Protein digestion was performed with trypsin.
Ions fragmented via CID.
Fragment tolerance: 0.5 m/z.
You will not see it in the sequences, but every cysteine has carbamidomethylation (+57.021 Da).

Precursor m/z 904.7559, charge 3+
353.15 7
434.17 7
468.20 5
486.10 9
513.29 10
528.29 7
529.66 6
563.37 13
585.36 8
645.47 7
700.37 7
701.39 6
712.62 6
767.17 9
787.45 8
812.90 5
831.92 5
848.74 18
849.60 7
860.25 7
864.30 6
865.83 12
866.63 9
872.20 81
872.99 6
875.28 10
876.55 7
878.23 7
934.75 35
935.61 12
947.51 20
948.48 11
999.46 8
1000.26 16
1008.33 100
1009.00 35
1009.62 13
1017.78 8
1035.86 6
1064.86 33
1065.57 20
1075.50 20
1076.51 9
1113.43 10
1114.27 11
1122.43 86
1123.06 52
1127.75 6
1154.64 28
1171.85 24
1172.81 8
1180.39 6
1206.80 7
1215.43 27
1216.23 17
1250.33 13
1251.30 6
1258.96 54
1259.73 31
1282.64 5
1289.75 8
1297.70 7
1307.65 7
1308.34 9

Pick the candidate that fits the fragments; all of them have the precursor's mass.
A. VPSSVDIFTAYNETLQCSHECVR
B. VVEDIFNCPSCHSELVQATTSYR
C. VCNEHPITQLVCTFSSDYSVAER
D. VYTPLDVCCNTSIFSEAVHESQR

VPSSVDIFTAYNETLQCSHECVR, labeled A. b and y ions matched in the spectrum: 20 for A, 2 for B, 1 for C and 1 for D.

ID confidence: 99%
Peak labels:
mz,ion
434.17,y3
563.37,y4
585.36,b6
645.47,y10(2+)
700.37,y5
712.62,b13(2+)
767.17,y12(2+)
787.45,y6
848.74,y13(2+)
872.20,y22(3+)
934.75,y15(2+)
947.51,y7
948.48,y7 iso1
1008.33,y16(2+)
1017.78,b10
1064.86,y17(2+)
1075.50,y8
1076.51,y8 iso1
1122.43,y18(2+)
1171.85,y19(2+)
1215.43,y20(2+)
1258.96,y21(2+)
1289.75,y10